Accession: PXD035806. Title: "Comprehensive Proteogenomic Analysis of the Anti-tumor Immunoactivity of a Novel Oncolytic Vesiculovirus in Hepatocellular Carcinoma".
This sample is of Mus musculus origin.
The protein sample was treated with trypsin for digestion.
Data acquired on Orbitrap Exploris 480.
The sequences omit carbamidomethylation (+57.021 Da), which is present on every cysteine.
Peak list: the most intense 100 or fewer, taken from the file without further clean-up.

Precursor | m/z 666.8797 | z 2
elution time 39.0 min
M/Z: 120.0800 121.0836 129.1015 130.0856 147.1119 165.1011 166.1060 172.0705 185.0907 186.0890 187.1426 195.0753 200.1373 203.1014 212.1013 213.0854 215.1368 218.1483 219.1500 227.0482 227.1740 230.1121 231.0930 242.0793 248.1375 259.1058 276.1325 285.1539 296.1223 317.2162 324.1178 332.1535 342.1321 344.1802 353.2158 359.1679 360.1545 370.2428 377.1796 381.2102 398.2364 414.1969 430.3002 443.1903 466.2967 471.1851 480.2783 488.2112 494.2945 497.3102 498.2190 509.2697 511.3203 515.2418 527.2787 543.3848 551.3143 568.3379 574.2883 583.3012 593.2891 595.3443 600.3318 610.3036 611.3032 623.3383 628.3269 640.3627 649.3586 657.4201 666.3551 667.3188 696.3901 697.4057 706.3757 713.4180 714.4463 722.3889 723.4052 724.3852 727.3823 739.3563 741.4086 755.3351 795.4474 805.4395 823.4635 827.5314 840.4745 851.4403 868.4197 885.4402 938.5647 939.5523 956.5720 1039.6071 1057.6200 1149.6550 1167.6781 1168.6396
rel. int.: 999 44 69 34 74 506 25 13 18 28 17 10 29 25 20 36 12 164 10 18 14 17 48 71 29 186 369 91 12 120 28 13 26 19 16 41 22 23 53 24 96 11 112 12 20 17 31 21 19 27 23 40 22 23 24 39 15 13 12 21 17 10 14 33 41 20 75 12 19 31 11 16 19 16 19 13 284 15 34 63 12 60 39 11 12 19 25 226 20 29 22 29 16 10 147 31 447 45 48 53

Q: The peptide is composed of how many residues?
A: Residues: 12.

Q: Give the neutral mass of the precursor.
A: Mass (neutral) 1331.745 Da, computed as (m/z − 1.00728) × 2.

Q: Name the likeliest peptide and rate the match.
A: FQTELGNLLVAK
Probability correct: 0.99

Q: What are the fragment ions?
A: 120.0800 [immonium F] | 121.0836 [immonium F iso1] | 129.1015 [y1-18] | 130.0856 [y1-17] | 147.1119 [y1] | 172.0705 [int GN] | 200.1373 [y2-18] | 212.1013 [int QT-18] | 218.1483 [y2] | 219.1500 [y2 iso1] | 227.1740 [int LL] | 230.1121 [int QT] | 248.1375 [a2] | 259.1058 [b2-17] | 276.1325 [b2] | 285.1539 [int LGN] | 317.2162 [y3] | 344.1802 [int TEL] | 359.1679 [b3-18] | 360.1545 [b3-17] | 377.1796 [b3] | 398.2364 [int LGNL] | 414.1969 [int ELGN] | 430.3002 [y4] | 488.2112 [b4-18] | 543.3848 [y5] | 657.4201 [y6] | 714.4463 [y7] | 827.5314 [y8] | 885.4402 [b8-18] | 938.5647 [y9-18] | 939.5523 [y9-17] | 956.5720 [y9] | 1039.6071 [y10-18] | 1057.6200 [y10] | 1168.6396 [b11-18]